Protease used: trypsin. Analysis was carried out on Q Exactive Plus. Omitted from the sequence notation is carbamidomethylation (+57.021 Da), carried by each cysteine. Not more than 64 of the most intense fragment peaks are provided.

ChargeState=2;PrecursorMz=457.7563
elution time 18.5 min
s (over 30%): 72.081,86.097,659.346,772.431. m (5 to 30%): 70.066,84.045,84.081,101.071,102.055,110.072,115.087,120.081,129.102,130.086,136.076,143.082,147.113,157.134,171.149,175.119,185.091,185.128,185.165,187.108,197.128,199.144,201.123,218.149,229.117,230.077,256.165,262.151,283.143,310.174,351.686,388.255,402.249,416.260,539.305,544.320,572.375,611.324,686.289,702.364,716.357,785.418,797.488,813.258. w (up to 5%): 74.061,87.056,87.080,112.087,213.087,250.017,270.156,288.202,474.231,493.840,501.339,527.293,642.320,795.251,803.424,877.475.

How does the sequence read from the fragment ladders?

Since the precursor at m/z 457.7563 has charge 2+, its neutral mass is 913.498 Da.

Take water plus a proton (19.018) as the start and read the y series from the C-terminus:
y1 175.119: +156.101 = R
y2 288.202: +113.083 = L/I
y3 416.260: +128.058 = Q
y4 544.320: +128.060 = Q
y5 659.346: +115.026 = D
y6 772.431: +113.085 = L/I
What remains between the final y ion and the whole peptide (MH+)? 142.07 = maybe A + A

We read the b series from the N-terminus, starting from a proton (1.007):
b2 143.082: +142.075 = maybe A + A
b3 256.165: +113.083 = L/I

What the steps support is [142.075]LDQQLR; they leave the rest open. L stands for leucine or isoleucine, which have the same mass.

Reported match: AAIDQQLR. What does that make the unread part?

- AA: calculated 142.074, observed 142.075
Its calculated mass is 913.498 Da, and the precursor gives 913.498.

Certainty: high
Identified fragments: y1 (175.12) | y2 (288.20) | y3 (416.26) | y4 (544.32) | y5 (659.35) | y6 (772.43) | b2 (143.08) | b3 (256.17) | y4-NH3 (527.29) | y5-NH3 (642.32) | a2 (115.09) | internal-AI-CO (157.13) | internal-AI (185.13) | internal-ID-CO (201.12) | internal-ID (229.12) | imm Q-NH3 (84.05) | imm L/I (86.10) | imm Q (101.07) | imm R-NH3 (112.09)